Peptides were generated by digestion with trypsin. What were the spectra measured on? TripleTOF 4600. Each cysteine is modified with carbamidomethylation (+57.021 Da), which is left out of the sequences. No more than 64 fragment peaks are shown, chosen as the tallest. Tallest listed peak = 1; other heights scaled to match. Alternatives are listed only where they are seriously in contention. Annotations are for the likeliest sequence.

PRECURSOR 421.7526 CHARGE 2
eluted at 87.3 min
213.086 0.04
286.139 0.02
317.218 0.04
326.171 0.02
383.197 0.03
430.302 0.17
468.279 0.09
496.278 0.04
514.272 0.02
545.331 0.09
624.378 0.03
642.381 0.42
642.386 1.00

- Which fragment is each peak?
  * 286.139 = int(DLG)
* 317.218 = y3
* 326.171 = int(LPD)
* 430.302 = y4
* 496.278 = int(PDLGL)
* 545.331 = y5
* 624.378 = y6-H2O
* 642.381 = y6

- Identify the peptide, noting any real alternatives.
  SLPDLGLK
Posterior probability: 0.99

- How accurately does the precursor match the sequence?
  With a calculated m/z of 421.7527, the error comes to -0.3 ppm.

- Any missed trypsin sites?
  No, none.